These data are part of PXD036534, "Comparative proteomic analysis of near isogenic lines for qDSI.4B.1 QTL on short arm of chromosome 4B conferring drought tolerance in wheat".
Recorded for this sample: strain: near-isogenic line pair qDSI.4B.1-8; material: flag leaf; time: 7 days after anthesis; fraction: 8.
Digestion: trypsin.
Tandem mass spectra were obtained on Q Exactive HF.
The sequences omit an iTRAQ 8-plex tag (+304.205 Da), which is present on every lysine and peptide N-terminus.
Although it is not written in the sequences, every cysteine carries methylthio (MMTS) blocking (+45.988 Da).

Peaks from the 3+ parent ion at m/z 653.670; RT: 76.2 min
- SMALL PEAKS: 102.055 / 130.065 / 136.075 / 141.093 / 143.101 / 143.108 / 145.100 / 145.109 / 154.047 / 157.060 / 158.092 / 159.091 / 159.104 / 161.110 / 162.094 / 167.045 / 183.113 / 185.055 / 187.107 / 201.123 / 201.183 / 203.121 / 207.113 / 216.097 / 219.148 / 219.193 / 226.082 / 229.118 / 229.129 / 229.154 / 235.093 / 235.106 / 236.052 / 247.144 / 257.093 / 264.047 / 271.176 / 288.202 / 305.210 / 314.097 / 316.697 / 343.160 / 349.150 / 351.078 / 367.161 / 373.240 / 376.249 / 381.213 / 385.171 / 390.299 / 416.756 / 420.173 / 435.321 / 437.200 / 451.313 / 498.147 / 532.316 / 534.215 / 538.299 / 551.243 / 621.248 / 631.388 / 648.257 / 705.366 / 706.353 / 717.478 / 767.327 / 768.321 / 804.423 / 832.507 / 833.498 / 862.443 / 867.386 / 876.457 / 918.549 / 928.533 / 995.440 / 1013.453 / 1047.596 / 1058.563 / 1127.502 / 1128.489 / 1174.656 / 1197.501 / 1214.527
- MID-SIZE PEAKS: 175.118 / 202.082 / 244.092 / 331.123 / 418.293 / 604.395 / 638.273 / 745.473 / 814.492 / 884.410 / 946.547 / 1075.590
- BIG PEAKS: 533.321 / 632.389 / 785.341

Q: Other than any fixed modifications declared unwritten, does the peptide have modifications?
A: Negative.

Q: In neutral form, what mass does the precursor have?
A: By the relation M = (m/z − 1.00728) × 3, M is 1957.988 Da.

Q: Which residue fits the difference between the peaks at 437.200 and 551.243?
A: Between the peaks lies a gap of 114.043, matching asparagine (N), for which the residue mass is 114.043.

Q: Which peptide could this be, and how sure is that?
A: LDVISNEVFSNCLR, very strong, 99%

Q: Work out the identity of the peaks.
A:
- 175.118: y1
- 288.202: y2
- 437.200: y3
- 551.243: y4
- 638.273: y5
- 785.341: y6
- 884.410: y7
- 1013.453: y8
- 1127.502: y9
- 1214.527: y10
- 418.293: b1
- 533.321: b2
- 632.389: b3
- 745.473: b4
- 832.507: b5
- 946.547: b6
- 1075.590: b7
- 1174.656: b8
- 158.092: y1-NH3
- 271.176: y2-NH3
- 420.173: y3-NH3
- 534.215: y4-NH3
- 621.248: y5-NH3
- 767.327: y6-H2O
- 768.321: y6-NH3
- 867.386: y7-NH3
- 995.440: y8-H2O
- 1197.501: y10-NH3
- 814.492: b5-H2O
- 928.533: b6-H2O
- 1058.563: b7-NH3
- 390.299: a1
- 604.395: a3
- 717.478: a4
- 918.549: a6
- 1047.596: a7
- 183.113: int. IS-H2O
- 201.123: int. IS
- 202.082: int. SN
- 207.113: int. FS-CO
- 216.097: int. NE-CO
- 219.148: int. VF-CO
- 226.082: int. NE-H2O
- 229.118: int. EV
- 235.106: int. FS
- 236.052: int. NC-CO
- 244.092: int. NE
- 247.144: int. VF
- 264.047: int. NC
- 331.123: int. SNE
- 343.160: int. NEV
- 349.150: int. FSN
- 351.078: int. SNC
- 498.147: int. FSNC
- 102.055: immonium E
- 305.210: tag ion

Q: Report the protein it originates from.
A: Fructose-1,6-bisphosphatase, chloroplastic (FBP, P09195), residues 136 to 149 (shared; other genes: 2).

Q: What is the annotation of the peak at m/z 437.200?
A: The peak at m/z 437.200 belongs to y3, i.e. the last 3 residues (CLR), charge 1+.